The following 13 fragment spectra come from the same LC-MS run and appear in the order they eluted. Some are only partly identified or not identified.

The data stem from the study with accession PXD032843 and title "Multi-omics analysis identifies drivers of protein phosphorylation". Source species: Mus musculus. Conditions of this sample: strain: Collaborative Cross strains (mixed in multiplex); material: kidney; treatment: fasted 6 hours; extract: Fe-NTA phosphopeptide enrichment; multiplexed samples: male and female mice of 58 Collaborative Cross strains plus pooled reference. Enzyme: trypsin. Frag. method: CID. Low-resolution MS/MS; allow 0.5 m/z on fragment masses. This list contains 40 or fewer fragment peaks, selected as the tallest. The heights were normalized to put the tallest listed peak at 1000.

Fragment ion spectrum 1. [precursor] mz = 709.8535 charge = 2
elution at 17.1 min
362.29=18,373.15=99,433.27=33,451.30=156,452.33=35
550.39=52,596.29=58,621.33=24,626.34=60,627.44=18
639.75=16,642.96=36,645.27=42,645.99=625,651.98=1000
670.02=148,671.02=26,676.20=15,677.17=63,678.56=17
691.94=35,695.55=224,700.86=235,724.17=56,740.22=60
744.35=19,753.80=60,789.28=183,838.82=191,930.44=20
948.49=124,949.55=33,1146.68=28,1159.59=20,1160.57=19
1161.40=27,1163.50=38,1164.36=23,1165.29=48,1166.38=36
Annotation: {"y3": 373.15, "y6": 724.17, "b2": 433.27, "b3": 596.29, "b4": 695.55, "y6-H3PO4": 626.34, "b4-H2O": 677.17, "b7-H3PO4": 948.49, "b9-H3PO4": 1146.68, "parent-H2O²⁺": 700.86, "y6-H3PO4 13C": 627.44, "b7-H3PO4 13C": 949.55}
Candidate: [+304.2071]-GAYVPSS[+79.9663]PTR (75%); alternatively [+304.2071]-GAYVPS[+79.9663]SPTR (25%)

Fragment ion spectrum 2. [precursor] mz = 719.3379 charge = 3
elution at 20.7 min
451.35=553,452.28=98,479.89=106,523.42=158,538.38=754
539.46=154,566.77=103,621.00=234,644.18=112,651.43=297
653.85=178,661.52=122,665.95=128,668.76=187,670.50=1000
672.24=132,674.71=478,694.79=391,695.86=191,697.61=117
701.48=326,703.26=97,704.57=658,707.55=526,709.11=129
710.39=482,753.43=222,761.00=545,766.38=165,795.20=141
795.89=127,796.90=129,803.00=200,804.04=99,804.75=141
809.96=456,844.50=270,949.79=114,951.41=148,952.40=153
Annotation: {"y1": 451.35, "y2": 538.38, "y3": 651.43, "y4": 766.38, "b3": 644.18, "b11²⁺": 753.43, "b12²⁺": 809.96, "y9-H3PO4²⁺": 621.00, "b7-H2O²⁺": 479.89, "b8-H3PO4²⁺": 523.42, "b9-H3PO4²⁺": 566.77, "b12-H3PO4²⁺": 761.00, "b13-H2O²⁺": 844.50, "b11-H3PO4²⁺ or y10-H2O²⁺": 704.57, "y1 13C": 452.28, "y2 13C": 539.46}
Candidate: [+304.2071]-MHASSTGS[+79.9663]SC[+57.0215]DLSK[+304.2071] (25%); alternatively [+304.2071]-MHASS[+79.9663]TGSSC[+57.0215]DLSK[+304.2071] (25%); alternatively [+304.2071]-MHAS[+79.9663]STGSSC[+57.0215]DLSK[+304.2071] (20%); alternatively [+304.2071]-MHASST[+79.9663]GSSC[+57.0215]DLSK[+304.2071] (15%)

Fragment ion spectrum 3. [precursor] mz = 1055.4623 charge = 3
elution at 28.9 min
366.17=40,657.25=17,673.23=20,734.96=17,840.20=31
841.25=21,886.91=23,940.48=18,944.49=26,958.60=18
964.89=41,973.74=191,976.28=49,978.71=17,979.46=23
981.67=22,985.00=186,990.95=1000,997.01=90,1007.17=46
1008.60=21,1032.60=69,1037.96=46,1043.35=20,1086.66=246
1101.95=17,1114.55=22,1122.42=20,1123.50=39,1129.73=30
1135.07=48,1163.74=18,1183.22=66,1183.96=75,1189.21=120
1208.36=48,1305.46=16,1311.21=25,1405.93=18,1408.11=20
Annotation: {"y6": 1086.66, "y12²⁺": 973.74, "b4": 840.20, "b5": 1007.17, "b13-H3PO4²⁺": 990.95, "b4 13C": 841.25}
Candidate: [+304.2071]-YQEDS[+79.9663]DPERS[+79.9663]DYEEHQLQK[+304.2071] (60%); alternatively [+304.2071]-YQEDS[+79.9663]DPERSDY[+79.9663]EEHQLQK[+304.2071] (20%)

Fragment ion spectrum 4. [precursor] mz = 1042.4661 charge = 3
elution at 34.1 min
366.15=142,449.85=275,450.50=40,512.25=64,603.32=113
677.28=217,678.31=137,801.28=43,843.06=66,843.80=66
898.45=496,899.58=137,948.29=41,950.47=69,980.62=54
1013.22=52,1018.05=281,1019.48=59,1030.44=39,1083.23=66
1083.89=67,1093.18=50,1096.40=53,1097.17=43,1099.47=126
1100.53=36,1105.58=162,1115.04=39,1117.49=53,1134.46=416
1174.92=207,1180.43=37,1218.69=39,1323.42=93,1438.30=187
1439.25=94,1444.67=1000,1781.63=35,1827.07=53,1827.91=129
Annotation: {"y5": 603.32, "y7": 801.28, "y8": 898.45, "y8²⁺": 449.85, "b7": 1030.44, "b8": 1117.49, "y11-NH3": 1218.69, "b8-H3PO4": 1019.48, "b8-H2O": 1099.47, "b18-H2O²⁺": 980.62, "a13": 1444.67, "y8 13C": 899.58, "b8-H2O 13C": 1100.53}
Candidate: [+304.2071]-SS[+79.9663]PSSSLSPGSGGTDSDSSYPPTPTTER (30%); alternatively [+304.2071]-SSPS[+79.9663]SSLSPGSGGTDSDSSYPPTPTTER (5%); alternatively [+304.2071]-SSPSS[+79.9663]SLSPGSGGTDSDSSYPPTPTTER (5%); alternatively [+304.2071]-SSPSSSLS[+79.9663]PGSGGTDSDSSYPPTPTTER (5%)

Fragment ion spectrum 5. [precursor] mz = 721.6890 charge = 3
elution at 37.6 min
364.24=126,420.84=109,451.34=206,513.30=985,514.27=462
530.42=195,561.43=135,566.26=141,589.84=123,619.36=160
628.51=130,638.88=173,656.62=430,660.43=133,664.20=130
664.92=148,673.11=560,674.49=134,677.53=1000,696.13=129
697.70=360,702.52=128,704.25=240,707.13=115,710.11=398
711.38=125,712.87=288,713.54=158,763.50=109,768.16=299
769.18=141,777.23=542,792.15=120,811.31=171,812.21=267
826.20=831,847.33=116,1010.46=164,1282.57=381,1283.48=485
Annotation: {"y4": 513.30, "y7": 811.31, "b3": 696.13, "b8²⁺": 619.36, "b12²⁺": 826.20, "b5-H3PO4²⁺": 420.84, "b12-H3PO4²⁺": 777.23, "a1 or b4-H3PO4²⁺": 364.24}
Candidate: [+304.2071]-SS[+79.9663]HELGNQDQGIPQLR (75%); alternatively [+304.2071]-S[+79.9663]SHELGNQDQGIPQLR (15%)

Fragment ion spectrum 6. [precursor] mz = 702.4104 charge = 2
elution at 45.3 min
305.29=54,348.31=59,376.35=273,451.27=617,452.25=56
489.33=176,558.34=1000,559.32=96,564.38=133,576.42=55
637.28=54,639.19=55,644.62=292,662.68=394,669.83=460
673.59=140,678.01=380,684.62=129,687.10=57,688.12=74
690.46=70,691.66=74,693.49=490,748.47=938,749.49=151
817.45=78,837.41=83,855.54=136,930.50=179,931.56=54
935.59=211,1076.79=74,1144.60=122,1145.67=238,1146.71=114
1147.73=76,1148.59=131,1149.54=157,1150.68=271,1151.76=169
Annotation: {"y1": 451.27, "y2": 564.38, "y4": 748.47, "b1": 376.35, "b2": 489.33, "y5-H3PO4": 817.45, "y6-H3PO4": 930.50, "b3-H3PO4": 558.34, "b6-H3PO4": 855.54, "b6-H2O": 935.59, "a1": 348.31, "parent-H2O²⁺": 693.49, "y1 13C": 452.25, "b3-H3PO4 13C": 559.32, "y4 13C": 749.49, "y6-H3PO4 13C": 931.56}
Candidate: [+304.2071]-AIS[+79.9663]PSIK[+304.2071] (95%)

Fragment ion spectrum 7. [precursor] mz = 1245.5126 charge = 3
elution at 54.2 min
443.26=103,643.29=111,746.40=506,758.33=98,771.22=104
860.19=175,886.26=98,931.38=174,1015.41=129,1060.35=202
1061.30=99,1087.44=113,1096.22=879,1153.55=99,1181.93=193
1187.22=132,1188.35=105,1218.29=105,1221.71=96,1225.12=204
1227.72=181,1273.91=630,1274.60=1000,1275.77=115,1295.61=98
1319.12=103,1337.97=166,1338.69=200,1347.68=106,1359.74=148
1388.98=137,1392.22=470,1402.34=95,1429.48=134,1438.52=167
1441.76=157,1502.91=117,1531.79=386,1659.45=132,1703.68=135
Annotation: {"y4": 746.40, "y18²⁺": 1096.22, "y19²⁺": 1153.55, "y20²⁺": 1181.93, "y22²⁺": 1273.91, "y23²⁺": 1337.97, "y25²⁺": 1438.52, "y26²⁺": 1502.91, "y29²⁺": 1659.45, "b7": 860.19, "b8": 931.38, "b9": 1060.35, "b11²⁺": 643.29, "b13": 1429.48, "y22-H3PO4²⁺": 1225.12, "y25-H3PO4²⁺": 1388.98, "y18-NH3²⁺ or y18-H2O²⁺": 1087.44, "b9 13C": 1061.30}
Candidate: [+42.0106]-MEDPSEEAEQPSGDPGM[+15.9949]GMDSVEAGDTT[+79.9663]PPTK[+304.2071] (40%); alternatively [+42.0106]-MEDPSEEAEQPSGDPGMGM[+15.9949]DSVEAGDTT[+79.9663]PPTK[+304.2071] (30%); alternatively [+42.0106]-MEDPSEEAEQPSGDPGM[+15.9949]GMDSVEAGDT[+79.9663]TPPTK[+304.2071] (10%); alternatively [+42.0106]-MEDPSEEAEQPSGDPGM[+15.9949]GMDS[+79.9663]VEAGDTTPPTK[+304.2071] (5%)

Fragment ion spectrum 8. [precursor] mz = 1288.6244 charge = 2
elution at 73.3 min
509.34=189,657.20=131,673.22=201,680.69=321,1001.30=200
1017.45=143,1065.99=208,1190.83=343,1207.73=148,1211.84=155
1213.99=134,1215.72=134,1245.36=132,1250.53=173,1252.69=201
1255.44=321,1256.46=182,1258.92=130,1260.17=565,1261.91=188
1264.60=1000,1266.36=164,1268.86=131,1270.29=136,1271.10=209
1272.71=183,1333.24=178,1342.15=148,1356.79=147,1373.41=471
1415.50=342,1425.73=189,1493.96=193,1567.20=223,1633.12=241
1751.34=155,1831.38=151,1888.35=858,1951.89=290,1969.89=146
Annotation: {"y12": 1250.53, "b10": 1425.73, "b16": 1969.89, "y5-H3PO4": 509.34, "b16-H2O": 1951.89}
Candidate: [+304.2071]-TC[+57.0215]LSEGNPYVSSALSVPAS[+79.9663]PR (55%)

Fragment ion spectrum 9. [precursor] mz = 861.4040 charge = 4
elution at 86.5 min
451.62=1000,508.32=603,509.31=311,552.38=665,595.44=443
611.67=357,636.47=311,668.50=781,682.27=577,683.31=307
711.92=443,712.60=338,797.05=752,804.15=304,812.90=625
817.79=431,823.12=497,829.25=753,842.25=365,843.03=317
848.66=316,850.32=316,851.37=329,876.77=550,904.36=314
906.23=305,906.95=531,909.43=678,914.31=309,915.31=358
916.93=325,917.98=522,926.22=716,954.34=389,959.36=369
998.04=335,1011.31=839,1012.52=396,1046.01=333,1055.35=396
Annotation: {"y2": 508.32, "y3": 595.44, "y4": 682.27, "b14²⁺": 926.22, "b15²⁺": 954.34, "b16²⁺": 1011.31, "y13²⁺ or b13-H3PO4²⁺": 797.05, "y4 13C": 683.31}
Candidate: [+304.2071]-EEDMLS[+79.9663]GTEADAGC[+57.0215]GLSDPNLTLSSGK[+304.2071] (45%); alternatively [+304.2071]-EEDMLSGTEADAGC[+57.0215]GLS[+79.9663]DPNLTLSSGK[+304.2071] (15%); alternatively [+304.2071]-EEDMLSGT[+79.9663]EADAGC[+57.0215]GLSDPNLTLSSGK[+304.2071] (15%); alternatively [+304.2071]-EEDMLSGTEADAGC[+57.0215]GLSDPNLT[+79.9663]LSSGK[+304.2071] (10%)

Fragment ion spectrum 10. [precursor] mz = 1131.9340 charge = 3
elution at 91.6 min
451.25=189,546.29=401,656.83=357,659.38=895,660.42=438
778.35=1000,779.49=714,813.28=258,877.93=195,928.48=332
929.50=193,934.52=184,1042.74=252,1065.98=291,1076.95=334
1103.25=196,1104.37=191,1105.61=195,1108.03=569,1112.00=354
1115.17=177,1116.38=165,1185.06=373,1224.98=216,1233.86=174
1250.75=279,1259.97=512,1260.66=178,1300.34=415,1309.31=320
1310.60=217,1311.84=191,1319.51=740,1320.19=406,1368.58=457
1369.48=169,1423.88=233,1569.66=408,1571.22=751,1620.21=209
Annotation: {"y1": 451.25, "y4": 778.35, "y10²⁺": 877.93, "y11²⁺": 934.52, "y16²⁺": 1233.86, "y18²⁺": 1319.51, "y19²⁺": 1368.58, "b2": 546.29, "b3": 659.38, "b6": 928.48, "y18-H2O²⁺": 1310.60, "b18-H3PO4²⁺": 1259.97, "y9²⁺ or b5": 813.28, "b3 13C": 660.42, "b6 13C": 929.50}
Candidate: [+304.2071]-LQIPGDTDS[+79.9663]SEIELAETK[+304.2071]PTEK[+304.2071] (45%); alternatively [+304.2071]-LQIPGDTDSS[+79.9663]EIELAETK[+304.2071]PTEK[+304.2071] (40%); alternatively [+304.2071]-LQIPGDT[+79.9663]DSSEIELAETK[+304.2071]PTEK[+304.2071] (10%)

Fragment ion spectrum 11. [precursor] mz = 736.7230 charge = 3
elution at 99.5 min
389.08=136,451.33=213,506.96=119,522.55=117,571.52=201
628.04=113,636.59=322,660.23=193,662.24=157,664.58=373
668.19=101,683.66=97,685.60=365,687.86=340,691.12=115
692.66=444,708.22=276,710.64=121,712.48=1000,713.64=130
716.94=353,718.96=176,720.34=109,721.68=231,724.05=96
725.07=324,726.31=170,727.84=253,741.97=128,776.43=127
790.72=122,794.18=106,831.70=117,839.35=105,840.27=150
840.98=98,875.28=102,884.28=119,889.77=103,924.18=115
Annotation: {"y8": 839.35, "y13²⁺": 691.12, "b6²⁺": 506.96, "b7²⁺": 571.52, "b8²⁺": 628.04, "b9²⁺": 685.60, "b11²⁺": 790.72, "b13²⁺": 889.77, "b7-H3PO4²⁺": 522.55, "b9-H3PO4²⁺": 636.59, "b14-H3PO4²⁺": 884.28, "b14-H2O²⁺": 924.18, "b16-H3PO4³⁺": 664.58}
Candidate: [+304.2071]-SRLS[+79.9663]AIEIDIPVVSHST (90%); alternatively [+304.2071]-S[+79.9663]RLSAIEIDIPVVSHST (10%)

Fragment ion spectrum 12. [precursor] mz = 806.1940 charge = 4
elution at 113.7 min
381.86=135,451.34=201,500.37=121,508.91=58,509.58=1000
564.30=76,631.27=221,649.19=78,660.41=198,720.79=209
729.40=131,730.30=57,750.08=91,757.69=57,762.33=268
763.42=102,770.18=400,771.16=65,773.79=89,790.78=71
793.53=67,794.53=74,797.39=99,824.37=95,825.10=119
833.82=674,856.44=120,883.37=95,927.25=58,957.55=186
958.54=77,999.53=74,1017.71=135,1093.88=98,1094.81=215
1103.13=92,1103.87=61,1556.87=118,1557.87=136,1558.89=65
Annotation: {"y1": 451.34, "y2": 564.30, "y4²⁺": 381.86, "y7": 1017.71, "y7²⁺": 509.58, "y13²⁺": 833.82, "y14²⁺": 883.37, "b3": 660.41, "b5": 856.44, "b6": 957.55, "b12": 1556.87, "y7-H2O": 999.53, "y13-H2O²⁺": 824.37, "b12-H2O²⁺": 770.18, "b11²⁺ or a4": 729.40, "b6 13C": 958.54, "b12 13C": 1557.87}
Candidate: [+304.2071]-IEIPVTPTSQSVPSS[+79.9663]PSIPGTPTLK[+304.2071] (60%); alternatively [+304.2071]-IEIPVTPTSQSVPSSPS[+79.9663]IPGTPTLK[+304.2071] (15%); alternatively [+304.2071]-IEIPVTPTSQSVPS[+79.9663]SPSIPGTPTLK[+304.2071] (10%)

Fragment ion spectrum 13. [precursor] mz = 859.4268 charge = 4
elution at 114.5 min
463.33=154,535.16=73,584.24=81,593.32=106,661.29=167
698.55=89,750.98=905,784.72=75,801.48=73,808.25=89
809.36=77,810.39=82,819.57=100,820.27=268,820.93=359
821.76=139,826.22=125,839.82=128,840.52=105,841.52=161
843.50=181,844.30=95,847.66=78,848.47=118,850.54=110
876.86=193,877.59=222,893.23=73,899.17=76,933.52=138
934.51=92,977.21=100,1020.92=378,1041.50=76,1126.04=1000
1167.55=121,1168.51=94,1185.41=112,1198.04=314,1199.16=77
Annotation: {"y15²⁺": 820.27, "y16²⁺": 876.86, "y17²⁺": 933.52, "y21²⁺": 1126.04, "y21³⁺": 750.98, "y23²⁺": 1198.04, "b7": 1041.50, "b9": 1185.41, "b11²⁺": 698.55, "b4-H3PO4": 661.29, "y18²⁺ or b18-H3PO4²⁺": 977.21, "y19²⁺ or b19-H3PO4²⁺": 1020.92, "b21²⁺ or b9-H2O": 1167.55}
Candidate: [+304.2071]-EASS[+79.9663]PGQGSPLSSLLPSASVPESMTVHELR (60%); alternatively [+304.2071]-EAS[+79.9663]SPGQGSPLSSLLPSASVPESMTVHELR (20%); alternatively [+304.2071]-EASSPGQGS[+79.9663]PLSSLLPSASVPESMTVHELR (10%)